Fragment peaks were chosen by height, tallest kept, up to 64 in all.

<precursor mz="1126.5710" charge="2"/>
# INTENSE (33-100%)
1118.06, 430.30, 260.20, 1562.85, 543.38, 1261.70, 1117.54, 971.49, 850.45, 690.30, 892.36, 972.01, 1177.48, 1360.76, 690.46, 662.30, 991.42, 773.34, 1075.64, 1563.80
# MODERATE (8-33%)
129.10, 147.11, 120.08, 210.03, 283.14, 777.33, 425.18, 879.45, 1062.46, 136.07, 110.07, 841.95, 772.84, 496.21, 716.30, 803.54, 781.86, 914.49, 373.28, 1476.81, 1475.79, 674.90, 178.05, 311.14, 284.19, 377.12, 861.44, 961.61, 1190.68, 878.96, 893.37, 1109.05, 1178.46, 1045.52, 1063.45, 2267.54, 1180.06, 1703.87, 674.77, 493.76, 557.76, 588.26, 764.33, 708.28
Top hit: YFNAGHSDVADNGTLFLGILK - very strong
Modifications: none | Chemical formula: C103H154N26O31 | Monoisotopic mass: 2251.1273 Da | Precursor error: +0.1 ppm | Intensity explained: 78% | Protein's organism: Homo sapiens | Observed mass: 2251.127 Da
Peak labels: 110.07 [immonium H], 120.08 [immonium F], 129.10 [y(1)-H2O], 136.07 [immonium Y], 147.11 [y(1)], 260.20 [y(2)], 283.14 [a(2)], 284.19 [int(LGI)], 311.14 [b(2)], 373.28 [y(3)], 425.18 [b(3)], 430.30 [y(4)], 496.21 [b(4)], 543.38 [y(5)], 662.30 [a(6)], 674.77 [b(13)²⁺], 690.30 [b(6)], 690.46 [y(6)], 716.30 [b(14)-H2O²⁺], 772.84 [b(15)-H2O²⁺], 773.34 [b(15)-NH3²⁺], 777.33 [b(7)], 781.86 [b(15)²⁺], 803.54 [y(7)], 841.95 [y(16)-NH3²⁺], 850.45 [y(16)²⁺], 878.96 [y(17)²⁺], 892.36 [b(8)], 914.49 [y(18)²⁺], 961.61 [y(9)], 971.49 [y(19)²⁺], 991.42 [b(9)], 1062.46 [b(10)], 1075.64 [y(10)], 1118.06 [precursor-NH3²⁺], 1177.48 [b(11)], 1190.68 [y(11)], 1261.70 [y(12)], 1360.76 [y(13)], 1475.79 [y(14)], 1562.85 [y(15)]

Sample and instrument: Derived from Homo sapiens. Sample conditions: material: UPS1 protein standard spike-in; dose: 600 fmol UPS1; method: Q Exactive shotgun LC-MS/MS. Peptides were generated by digestion with trypsin. Fragmented using HCD.